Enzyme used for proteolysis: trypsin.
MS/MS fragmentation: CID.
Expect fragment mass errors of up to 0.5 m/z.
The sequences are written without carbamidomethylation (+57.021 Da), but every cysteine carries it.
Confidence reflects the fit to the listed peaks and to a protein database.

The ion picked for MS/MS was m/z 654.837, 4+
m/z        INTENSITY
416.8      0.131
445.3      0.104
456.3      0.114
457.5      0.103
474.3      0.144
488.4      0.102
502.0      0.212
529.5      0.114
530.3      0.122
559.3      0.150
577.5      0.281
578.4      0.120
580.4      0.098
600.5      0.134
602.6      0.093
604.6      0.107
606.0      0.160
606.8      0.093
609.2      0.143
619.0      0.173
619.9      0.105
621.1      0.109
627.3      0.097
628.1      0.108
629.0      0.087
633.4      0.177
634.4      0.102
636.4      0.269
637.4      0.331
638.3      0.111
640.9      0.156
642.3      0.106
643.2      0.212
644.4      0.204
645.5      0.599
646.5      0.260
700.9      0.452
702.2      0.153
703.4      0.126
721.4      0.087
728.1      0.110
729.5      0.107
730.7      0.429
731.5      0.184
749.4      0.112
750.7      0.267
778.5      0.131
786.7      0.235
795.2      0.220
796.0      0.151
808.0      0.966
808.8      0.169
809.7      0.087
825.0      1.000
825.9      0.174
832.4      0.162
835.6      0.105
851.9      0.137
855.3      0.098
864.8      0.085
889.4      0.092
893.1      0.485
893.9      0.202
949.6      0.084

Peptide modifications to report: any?
No modifications to list.

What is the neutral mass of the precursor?
The m/z less the proton mass (1.00728), all multiplied by 4, is 2615.319 Da.

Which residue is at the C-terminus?
Lysine, written K.

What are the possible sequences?
GSNLHPLLGIDVWEHAYYLQYK
Reliability: almost certain, 99%
Other contenders: none

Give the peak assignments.
825.0 y20+++ | 808.0 y12++ | 893.1 y14++ | 700.9 y10++ | 750.7 y11++ | 502.0 b10++ | 832.4 b8 | 559.3 b11++ | 889.4 b9 | 949.6 y15++

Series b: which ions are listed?
b8, b9, b10 and b11.

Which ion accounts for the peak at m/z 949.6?
The peak at m/z 949.6 belongs to y15++, i.e. the last 15 residues (LGIDVWEHAYYLQYK), charge 2+.

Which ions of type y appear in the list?
y10, y11, y12, y14, y15 and y20.

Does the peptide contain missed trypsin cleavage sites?
Zero missed sites.